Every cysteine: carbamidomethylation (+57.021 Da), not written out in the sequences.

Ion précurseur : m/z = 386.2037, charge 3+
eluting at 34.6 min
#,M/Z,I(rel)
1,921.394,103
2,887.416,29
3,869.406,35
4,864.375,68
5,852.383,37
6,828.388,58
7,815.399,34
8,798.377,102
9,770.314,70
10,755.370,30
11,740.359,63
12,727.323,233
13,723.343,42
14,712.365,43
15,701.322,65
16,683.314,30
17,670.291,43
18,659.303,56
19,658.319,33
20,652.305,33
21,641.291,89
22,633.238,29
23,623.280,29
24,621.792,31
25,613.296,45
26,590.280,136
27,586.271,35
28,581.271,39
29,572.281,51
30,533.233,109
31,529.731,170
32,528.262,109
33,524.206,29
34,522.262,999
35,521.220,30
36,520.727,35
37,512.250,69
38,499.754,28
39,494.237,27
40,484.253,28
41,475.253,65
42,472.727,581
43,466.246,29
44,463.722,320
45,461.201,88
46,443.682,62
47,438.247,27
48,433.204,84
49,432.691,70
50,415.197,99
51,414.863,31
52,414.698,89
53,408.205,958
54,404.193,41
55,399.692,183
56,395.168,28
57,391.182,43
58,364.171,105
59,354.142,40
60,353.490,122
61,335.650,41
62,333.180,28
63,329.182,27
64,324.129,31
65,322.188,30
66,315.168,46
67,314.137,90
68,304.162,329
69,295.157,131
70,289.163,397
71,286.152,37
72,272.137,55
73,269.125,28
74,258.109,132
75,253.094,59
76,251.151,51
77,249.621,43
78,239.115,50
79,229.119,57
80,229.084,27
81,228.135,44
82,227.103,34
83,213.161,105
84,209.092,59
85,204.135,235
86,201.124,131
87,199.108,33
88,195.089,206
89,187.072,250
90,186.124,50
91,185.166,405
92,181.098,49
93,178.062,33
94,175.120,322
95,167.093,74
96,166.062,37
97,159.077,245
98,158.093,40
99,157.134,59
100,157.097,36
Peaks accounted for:
522.26,y8(2+)
408.21,y6(2+)
472.73,y7(2+)
185.17,a2
304.16,y2
175.12,y1
463.72,y7-H2O(2+)
399.69,y6-NH3(2+)
295.16,y4(2+)
201.12,VE-CO internal
213.16,b2
798.38,y6-NH3
415.20,y3-H2O
641.29,PEREE internal
433.20,y3
512.25,EPER internal
701.32,y5-NH3
209.09,EP-H2O internal
229.12,VE internal
572.28,y4-NH3
158.09,y1-NH3
286.15,y2-H2O
227.10,EP internal
815.40,y6
199.11,EP-CO internal
Leading candidate: IVEPEREER, secure
Modified residues: none
Mass error: +0.8 ppm
Bond coverage: 7 of 8
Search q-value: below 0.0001
Source protein: DUF4139 domain-containing protein (SPO3713, Q5LM51)
Protein positions: 314-322
Residues the ladder does not order: P4-E5

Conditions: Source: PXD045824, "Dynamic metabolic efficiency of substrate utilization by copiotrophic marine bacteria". Species in the dataset: Alteromonas macleodii and Ruegeria pomeroyi DSS-3. Experimental condition: strain: DSS-3; material: cells; medium: acetate. Cleavage enzyme: trypsin. The peptides were measured on Orbitrap Fusion.